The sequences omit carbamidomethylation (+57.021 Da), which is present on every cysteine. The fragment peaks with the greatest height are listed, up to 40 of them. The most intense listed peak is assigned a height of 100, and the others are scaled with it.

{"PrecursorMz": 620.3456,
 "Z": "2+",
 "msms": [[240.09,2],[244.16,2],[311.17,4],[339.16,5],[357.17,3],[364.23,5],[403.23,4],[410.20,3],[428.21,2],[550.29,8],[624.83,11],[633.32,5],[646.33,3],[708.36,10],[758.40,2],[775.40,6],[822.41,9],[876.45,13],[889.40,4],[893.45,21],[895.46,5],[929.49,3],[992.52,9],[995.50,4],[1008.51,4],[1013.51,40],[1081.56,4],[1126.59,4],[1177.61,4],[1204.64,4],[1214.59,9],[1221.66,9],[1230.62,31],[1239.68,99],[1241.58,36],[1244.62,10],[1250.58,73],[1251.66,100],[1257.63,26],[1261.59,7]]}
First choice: IIHTSVWAGQK - very likely
Elemental formula: C57H90N16O15
Theoretical neutral mass: 1238.6772 Da
Precursor error: -0.4 ppm
From protein: Pre-mRNA-processing-splicing factor 8 (Prpf8, Q99PV0)
Residues: 1821-1831
Species: Mus musculus
Fragment assignments:
- b3, 364.23
- y4, 403.23
- y7, 775.40
- y8, 876.45
- y9-H2O, 995.50
- y9, 1013.51
- y10, 1126.59
- precursor, 1239.68

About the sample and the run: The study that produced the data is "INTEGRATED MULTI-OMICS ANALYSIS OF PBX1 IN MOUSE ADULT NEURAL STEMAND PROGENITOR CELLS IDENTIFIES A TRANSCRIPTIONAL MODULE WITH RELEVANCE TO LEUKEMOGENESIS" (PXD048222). The sample comes from Mus musculus. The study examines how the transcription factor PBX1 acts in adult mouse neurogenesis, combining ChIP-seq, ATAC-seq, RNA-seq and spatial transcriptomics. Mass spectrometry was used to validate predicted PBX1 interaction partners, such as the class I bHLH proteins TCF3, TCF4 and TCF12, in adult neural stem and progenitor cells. Proteolysis: trypsin. Acquisition instrument: timsTOF Pro 2. Fragment m/z values are singly charged equivalents where a charge could be assigned, and as recorded otherwise.